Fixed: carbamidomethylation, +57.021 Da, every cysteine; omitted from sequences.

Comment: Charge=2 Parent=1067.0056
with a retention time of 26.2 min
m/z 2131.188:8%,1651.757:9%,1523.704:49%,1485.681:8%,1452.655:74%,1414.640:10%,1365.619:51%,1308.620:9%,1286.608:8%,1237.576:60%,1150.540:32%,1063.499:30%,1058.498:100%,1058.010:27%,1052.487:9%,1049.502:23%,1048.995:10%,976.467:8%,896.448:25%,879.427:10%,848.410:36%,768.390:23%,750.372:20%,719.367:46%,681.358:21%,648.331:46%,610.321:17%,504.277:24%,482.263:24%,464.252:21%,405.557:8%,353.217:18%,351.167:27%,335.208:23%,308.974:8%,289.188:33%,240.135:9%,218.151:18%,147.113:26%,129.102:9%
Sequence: [Gln->pyro-Glu]-QKLEQASGASSSQEAGSSQAAK (0.99)
Modified residues: cyclisation to pyroglutamate on the N-terminus; Mass error: -0.7 ppm; Backbone bonds with an ion: 18 of 21; Source protein: tRNA-splicing endonuclease subunit Sen34 (TSEN34, Q9BSV6); Protein's organism: Homo sapiens; Residues the ladder does not order: Q1-K2, G16-S17, S18-Q19
Peak labels: y1 = 147.113, y2 = 218.151, y3 = 289.188, y5 = 504.277, y7 = 648.331, y8 = 719.367, y9 = 848.410, y10 = 976.467, y11 = 1063.499, y12 = 1150.540, y13 = 1237.576, y14 = 1308.620, y15 = 1365.619, y16 = 1452.655, y17 = 1523.704, y18 = 1651.757, b2 = 240.135, b3 = 353.217, b4 = 482.263, b5 = 610.321, b6 = 681.358, b7 = 768.390, b9 = 896.448, b14 = 1414.640, b15 = 1485.681, y1-H2O = 129.102, b3-H2O = 335.208, b4-H2O = 464.252, b7-H2O = 750.372, b9-NH3 = 879.427, b11-H2O = 1052.487, precursor-H2O^2 = 1058.010, precursor-NH3^2 = 1058.498

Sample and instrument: The origin of the sample is Homo sapiens. Protease: trypsin. Frag. method: HCD.